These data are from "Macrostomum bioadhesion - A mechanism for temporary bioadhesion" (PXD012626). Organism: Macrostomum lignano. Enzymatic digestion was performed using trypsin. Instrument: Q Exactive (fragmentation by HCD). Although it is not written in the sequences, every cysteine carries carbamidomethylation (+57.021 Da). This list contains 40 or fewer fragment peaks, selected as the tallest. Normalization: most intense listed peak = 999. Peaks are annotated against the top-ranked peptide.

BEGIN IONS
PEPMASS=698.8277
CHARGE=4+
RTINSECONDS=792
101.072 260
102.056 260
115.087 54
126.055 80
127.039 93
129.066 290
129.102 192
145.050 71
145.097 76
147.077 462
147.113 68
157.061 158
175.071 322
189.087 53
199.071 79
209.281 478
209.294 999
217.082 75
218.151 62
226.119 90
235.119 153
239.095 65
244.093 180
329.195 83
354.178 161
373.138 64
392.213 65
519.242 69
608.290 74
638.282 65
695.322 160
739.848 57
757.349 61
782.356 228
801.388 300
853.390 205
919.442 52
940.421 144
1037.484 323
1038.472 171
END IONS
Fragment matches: 147.11 is y(1) | 218.15 is y(2) | 392.21 is y(4) | 608.29 is y(6) | 695.32 is y(7) | 782.36 is y(8) | 853.39 is y(9) | 940.42 is y(10) | 1037.48 is y(11) | 519.24 is y(11)^2 | 801.39 is y(22)^3 | 175.07 is b(2) | 129.10 is y(1)-H2O | 157.06 is b(2)-H2O | 244.09 is b(3)-H2O | 373.14 is b(4)-H2O | 147.08 is a(2) | 189.09 is int(SE-CO) | 199.07 is int(SE-H2O) | 217.08 is int(SE) | 226.12 is int(PQ) | 235.12 is int(PH) | 354.18 is int(PQQ) | 101.07 is Q immonium | 102.06 is E immonium
Assignment: SSSEPHHQQQQKPQQPSASSSESSAK
Match confidence: strong
Formula: C112H178N38O46; Calculated monoisotopic mass: 2791.2757 Da; Mass error: +2.1 ppm; Intensity explained: 61%; Neutral mass: 2791.282 Da